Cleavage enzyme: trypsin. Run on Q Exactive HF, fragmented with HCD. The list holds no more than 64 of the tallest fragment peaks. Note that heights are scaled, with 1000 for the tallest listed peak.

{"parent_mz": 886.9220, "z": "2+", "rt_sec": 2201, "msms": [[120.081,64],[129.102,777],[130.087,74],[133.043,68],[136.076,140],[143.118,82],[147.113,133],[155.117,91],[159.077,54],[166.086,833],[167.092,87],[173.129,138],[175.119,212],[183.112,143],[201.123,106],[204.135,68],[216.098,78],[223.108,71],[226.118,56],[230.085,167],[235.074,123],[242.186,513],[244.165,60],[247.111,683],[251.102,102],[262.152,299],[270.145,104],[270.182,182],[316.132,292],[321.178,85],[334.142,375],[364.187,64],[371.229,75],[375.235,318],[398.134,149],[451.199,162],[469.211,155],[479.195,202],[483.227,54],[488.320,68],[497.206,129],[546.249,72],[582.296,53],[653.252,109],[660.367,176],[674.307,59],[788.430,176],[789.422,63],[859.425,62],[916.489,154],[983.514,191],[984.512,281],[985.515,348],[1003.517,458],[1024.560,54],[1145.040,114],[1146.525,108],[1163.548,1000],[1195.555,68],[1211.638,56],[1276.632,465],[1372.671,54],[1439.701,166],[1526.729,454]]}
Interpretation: VM(ox)SYIC(cam)SQQD(cam)ILSR
Confidence in the match: strong, 90%
Molecular formula: C73H121N21O26S2
Theoretical neutral mass: 1771.8233 Da
Mass error: +3.5 ppm
Share of listed intensity explained: 60%
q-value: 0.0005
Observed mass: 1771.829 Da
Stretches of unproven order: V1-M2
Matched peaks: 133.043 = imm(C(cam)) | 136.076 = imm(Y) | 173.129 = int. LS-CO | 175.119 = y1 | 183.112 = b2-CH4SO | 201.123 = int. LS | 216.098 = int. SQ | 223.108 = int. SY-CO | 235.074 = int. M(ox)S | 247.111 = b2 | 251.102 = int. SY | 262.152 = y2 | 270.145 = b3-CH4SO | 316.132 = b3-H2O | 334.142 = b3 | 364.187 = int. SYI | 375.235 = y3 | 469.211 = a4 | 479.195 = b4-H2O | 488.320 = y4 | 497.206 = b4 | 660.367 = y5 | 788.430 = y6 | 916.489 = y7 | 985.515 = y8-H2O | 1003.517 = y8 | 1146.525 = y9-NH3 | 1163.548 = y9 | 1276.632 = y10 | 1439.701 = y11 | 1526.729 = y12